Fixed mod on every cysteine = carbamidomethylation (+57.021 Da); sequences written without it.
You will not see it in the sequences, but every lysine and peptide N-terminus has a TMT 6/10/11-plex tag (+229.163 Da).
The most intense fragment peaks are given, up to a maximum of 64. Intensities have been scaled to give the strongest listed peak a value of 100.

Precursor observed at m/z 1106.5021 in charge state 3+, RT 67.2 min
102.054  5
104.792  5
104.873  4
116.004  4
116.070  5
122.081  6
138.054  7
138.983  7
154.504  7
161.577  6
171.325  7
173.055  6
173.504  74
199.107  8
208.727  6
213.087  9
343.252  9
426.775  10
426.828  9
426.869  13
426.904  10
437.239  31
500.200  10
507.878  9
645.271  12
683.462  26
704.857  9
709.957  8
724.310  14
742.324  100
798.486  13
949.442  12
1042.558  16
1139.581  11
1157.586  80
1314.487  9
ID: LGLGIDEDDPTADDTSAAVTEEMPPLEGDD, probability 60%
Explained peaks:
102.054	immonium E
173.055	int GD
199.107	int PT
213.087	int DP
343.252	b1
437.239	int PPLE
500.200	int PTADD
645.271	y6
683.462	b5
724.310	y7-H2O
742.324	y7
798.486	b6
1042.558	b8
1139.581	b9-H2O
1157.586	b9

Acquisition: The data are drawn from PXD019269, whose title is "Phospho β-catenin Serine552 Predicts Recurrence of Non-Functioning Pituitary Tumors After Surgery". The sample was taken from Homo sapiens. SDS lysis of frozen tumour tissue, pooling per subgroup, trypsin digestion, TMT 4-plex labelling, basic pH RP fractionation into 12 fractions, TiO2 phosphopeptide enrichment; nanoLC-MS/MS on Orbitrap Fusion/Velos, HCD, data-dependent. Recorded for this sample: material: pituitary tumour tissue; clinical group: non-functioning pituitary tumour; extract: TiO2 phosphopeptide enrichment; tmt channels: non-invasive/non-recurrent (126), invasive (127, 129), recurrent (130); fraction: bRPLC fraction 10. The digestion used trypsin. How were the ions fragmented? By HCD.